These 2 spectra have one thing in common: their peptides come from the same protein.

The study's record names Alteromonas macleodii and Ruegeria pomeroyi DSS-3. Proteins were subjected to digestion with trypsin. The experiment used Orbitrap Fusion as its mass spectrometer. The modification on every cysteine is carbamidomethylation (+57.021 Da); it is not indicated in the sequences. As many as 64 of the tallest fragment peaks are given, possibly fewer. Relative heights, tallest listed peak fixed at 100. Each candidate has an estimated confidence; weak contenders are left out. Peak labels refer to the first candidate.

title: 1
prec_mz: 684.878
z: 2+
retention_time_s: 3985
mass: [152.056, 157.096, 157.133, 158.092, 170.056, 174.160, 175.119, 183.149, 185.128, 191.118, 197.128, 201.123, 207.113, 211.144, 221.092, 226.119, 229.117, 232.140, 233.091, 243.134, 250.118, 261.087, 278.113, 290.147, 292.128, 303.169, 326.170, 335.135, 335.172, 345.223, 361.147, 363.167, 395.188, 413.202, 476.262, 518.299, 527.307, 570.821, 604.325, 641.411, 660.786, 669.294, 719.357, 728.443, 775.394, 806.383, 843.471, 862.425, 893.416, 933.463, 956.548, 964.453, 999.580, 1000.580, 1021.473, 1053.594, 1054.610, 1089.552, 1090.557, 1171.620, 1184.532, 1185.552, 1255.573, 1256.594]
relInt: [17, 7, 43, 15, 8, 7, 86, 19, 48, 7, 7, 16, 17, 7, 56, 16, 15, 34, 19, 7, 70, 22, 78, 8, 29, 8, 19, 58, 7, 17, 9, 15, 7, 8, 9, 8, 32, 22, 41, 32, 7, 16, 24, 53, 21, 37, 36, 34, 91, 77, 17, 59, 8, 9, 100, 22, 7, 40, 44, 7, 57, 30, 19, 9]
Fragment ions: {"y1 +R": 175.119, "y6": 641.411, "y7 +S": 728.443, "y8 +D": 843.471, "y9 +L": 956.548, "y10 +P": 1053.594, "y10^2": 527.307, "y11^2 +S": 570.821, "b2 +LD": 229.117, "b4 +SP": 413.202, "y1-NH3": 158.092, "y10-H2O^2": 518.299, "b4-H2O": 395.188, "a2": 201.123, "PLD internal": 326.170}
Top hit: LDSPLDSPAIGKR [high, 99%]
Likely also present: IAYGASSDQMLGR [z=2] - b2 185.128, y2 232.140, y3 345.223, y4 476.262, y5 604.325, y7 806.383, y8 893.416, y9 964.453, y10 1021.473, y11 1184.532, y12 1255.573

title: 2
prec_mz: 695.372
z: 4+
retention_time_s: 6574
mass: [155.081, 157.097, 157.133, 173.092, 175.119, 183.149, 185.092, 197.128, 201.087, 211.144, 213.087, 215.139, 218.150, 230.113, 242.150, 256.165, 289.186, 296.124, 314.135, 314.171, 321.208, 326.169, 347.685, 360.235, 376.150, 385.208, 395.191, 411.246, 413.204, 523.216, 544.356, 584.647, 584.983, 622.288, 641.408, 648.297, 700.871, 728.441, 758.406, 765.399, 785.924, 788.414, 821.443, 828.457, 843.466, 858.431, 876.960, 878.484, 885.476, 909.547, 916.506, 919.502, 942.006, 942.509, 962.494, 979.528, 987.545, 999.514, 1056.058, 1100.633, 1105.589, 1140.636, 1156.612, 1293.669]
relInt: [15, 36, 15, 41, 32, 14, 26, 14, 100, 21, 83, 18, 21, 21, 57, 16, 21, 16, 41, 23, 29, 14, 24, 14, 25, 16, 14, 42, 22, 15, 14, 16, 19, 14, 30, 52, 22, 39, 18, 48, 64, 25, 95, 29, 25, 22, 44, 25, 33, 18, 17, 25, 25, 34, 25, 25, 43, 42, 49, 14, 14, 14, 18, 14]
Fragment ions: {"y1 +R": 175.119, "y3 +GK": 360.235, "y5 +AI": 544.356, "y6 +P": 641.408, "y6^2": 321.208, "y7 +S": 728.441, "y8 +D": 843.466, "y11 +SPL": 1140.636, "y18^2": 942.006, "y19^2 +D": 999.514, "y20^2 +L": 1056.058, "y21^2 +V": 1105.589, "b2 +GV": 157.097, "b3 +V": 256.165, "b26-H2O^2": 1293.669, "AIG internal": 242.150, "PDT-H2O internal": 296.124, "PDT internal": 314.135, "PLD internal": 326.169, "VPDT internal": 413.204, "y18^2 M+1": 942.509}
Top hit: GVVPDTVLDDATARLDSPLDSPAIGKR [high, 99%]
Likely also present: AEIQAGLNDAIAKADAEIAAK [z=3] - b2 201.087, y2 218.150, y3 289.186, b3 314.171, y8 788.414, y9 916.506, y10 987.545, y11 1100.633

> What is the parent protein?
Glutamine amidotransferase, class I (SPO1301, Q5LTW1, Ruegeria pomeroyi).

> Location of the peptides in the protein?
GVVPDTVLDDATARLDSPLDSPAIGKR (190-216), LDSPLDSPAIGKR (204-216).

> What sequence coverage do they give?
In residues: 27 of 226, or 12%.